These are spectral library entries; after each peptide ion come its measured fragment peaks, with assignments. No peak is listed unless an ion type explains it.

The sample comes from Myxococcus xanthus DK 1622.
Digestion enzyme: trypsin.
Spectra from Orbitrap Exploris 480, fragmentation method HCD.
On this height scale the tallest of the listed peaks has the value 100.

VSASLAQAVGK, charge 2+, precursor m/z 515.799
303.206	18	y3
327.168	14	b4-H2O
374.242	21	y4
485.271	14	y5-NH3
502.300	24	y5
573.337	90	y6
686.426	46	y7
773.452	83	y8
844.486	100	y9
931.523	97	y10
Match confidence: secure

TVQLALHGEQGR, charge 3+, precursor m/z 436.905
251.151	2	int. LH
313.188	12	int. QLA
322.187	3	int. ALH
329.180	2	b3
342.165	26	y6++
360.198	6	y3
398.707	10	y7++
426.275	2	int. QLAL
434.225	14	y8++
489.244	3	y4
490.767	18	y9++
545.792	35	y10-H2O++
546.279	100	y10-NH3++
554.797	16	y10++
683.323	33	y6
796.407	12	y7
867.444	19	y8
Match confidence: secure

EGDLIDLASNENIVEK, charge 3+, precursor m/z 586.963
258.144	23	y2-H2O
276.155	34	y2
284.088	19	b3-H2O
286.139	7	int. GDL
300.154	10	int. DLA
302.098	23	b3
342.203	19	int. DLI
358.138	6	int. NEN
375.223	40	y3
387.187	14	a4
397.172	39	b4-H2O
415.181	18	b4
445.167	7	int. SNEN
466.738	8	y8++
471.223	6	int. NENI
488.308	16	y4
493.251	10	y9-H2O++
500.274	9	a5
510.257	32	b5-H2O
528.268	13	b5
549.795	7	y10-H2O++
602.352	31	y5
625.282	31	b6-H2O
643.293	61	b6
713.383	7	y6-H2O
731.393	34	y6
738.364	10	b7-H2O
756.377	24	b7
827.407	7	b8
828.412	11	y7-NH3
845.434	44	y7
914.455	8	b9
915.439	25	y8-NH3
932.469	100	y8
985.492	12	y9-H2O
986.487	17	y9-NH3
1003.505	35	y9
Match confidence: secure

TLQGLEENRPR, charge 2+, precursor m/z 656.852
255.145	13	y2-NH3
272.171	100	y2
336.183	13	y5++
343.193	11	b3
400.219	12	b4
485.759	15	y8++
525.285	14	y4-NH3
541.273	48	y9-NH3++
542.316	38	y4
549.786	72	y9++
606.332	17	y10++
647.842	41	precursor-H2O++
654.336	16	y5-NH3
671.365	26	y5
783.372	26	y6-NH3
800.394	17	y6
896.448	11	y7-NH3
953.475	51	y8-NH3
970.502	35	y8
1041.527	41	b9
1081.542	34	y9-NH3
1098.559	17	y9
Match confidence: secure